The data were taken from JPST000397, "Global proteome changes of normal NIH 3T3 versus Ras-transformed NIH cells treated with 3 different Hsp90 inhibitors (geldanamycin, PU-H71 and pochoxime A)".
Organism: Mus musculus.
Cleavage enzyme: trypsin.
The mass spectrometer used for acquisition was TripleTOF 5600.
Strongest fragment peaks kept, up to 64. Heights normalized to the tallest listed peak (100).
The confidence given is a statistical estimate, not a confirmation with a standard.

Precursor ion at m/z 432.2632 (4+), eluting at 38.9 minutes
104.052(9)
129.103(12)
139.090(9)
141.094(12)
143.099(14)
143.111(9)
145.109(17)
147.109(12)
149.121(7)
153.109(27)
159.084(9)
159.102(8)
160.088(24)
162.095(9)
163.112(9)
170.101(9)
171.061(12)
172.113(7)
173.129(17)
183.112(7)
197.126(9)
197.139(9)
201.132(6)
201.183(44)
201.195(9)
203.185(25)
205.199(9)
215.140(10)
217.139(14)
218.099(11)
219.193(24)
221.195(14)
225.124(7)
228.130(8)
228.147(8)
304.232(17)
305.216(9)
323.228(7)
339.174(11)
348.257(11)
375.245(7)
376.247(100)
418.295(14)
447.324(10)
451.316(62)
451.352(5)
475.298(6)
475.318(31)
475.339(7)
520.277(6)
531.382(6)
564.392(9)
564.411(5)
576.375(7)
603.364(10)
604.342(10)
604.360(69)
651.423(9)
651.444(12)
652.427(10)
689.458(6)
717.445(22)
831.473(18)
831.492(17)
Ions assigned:
ion	m/z
M immonium	104.052
a1	348.257
b1	376.247
a2	447.324
y1	451.316
b2	475.318
y2	564.411
a3	576.375
b3	604.360
y3	651.444
b4	717.445
b5	831.492
Interpretation: [iTRAQ8plex]-AVELNMISLK[iTRAQ8plex]
Assignment confidence: high, 99%
Other possibilities: none in contention
Elemental formula: C63[13C]14H136N18[15N]2O21S | Calculated mass: 1725.0320 Da | Share of listed intensity explained: 37% | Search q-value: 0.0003 | Protein: Phosphoserine aminotransferase (Psat1, Q99K85) | Measured neutral mass: 1725.024 Da | Stretches of unproven order: M6-I7